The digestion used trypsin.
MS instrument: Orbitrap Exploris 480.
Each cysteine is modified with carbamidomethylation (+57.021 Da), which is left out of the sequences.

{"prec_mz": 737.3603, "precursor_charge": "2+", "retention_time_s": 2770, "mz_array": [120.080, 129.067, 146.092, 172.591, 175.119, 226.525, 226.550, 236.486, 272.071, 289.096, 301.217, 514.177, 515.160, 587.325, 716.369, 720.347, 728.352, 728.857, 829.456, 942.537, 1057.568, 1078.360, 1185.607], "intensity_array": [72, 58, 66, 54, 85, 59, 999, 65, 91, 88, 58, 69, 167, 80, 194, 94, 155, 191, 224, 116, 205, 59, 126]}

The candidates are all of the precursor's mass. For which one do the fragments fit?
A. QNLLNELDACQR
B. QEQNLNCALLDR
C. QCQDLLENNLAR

Best fit: C

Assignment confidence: very strong
Interpreted peaks: 175.119 [y1], 272.071 [b2-17], 289.096 [b2], 514.177 [b4-18], 515.160 [b4-17], 587.325 [y5], 716.369 [y6], 728.352 [precursor-18(2+)], 728.857 [precursor-18(2+) 13C], 829.456 [y7], 942.537 [y8], 1057.568 [y9]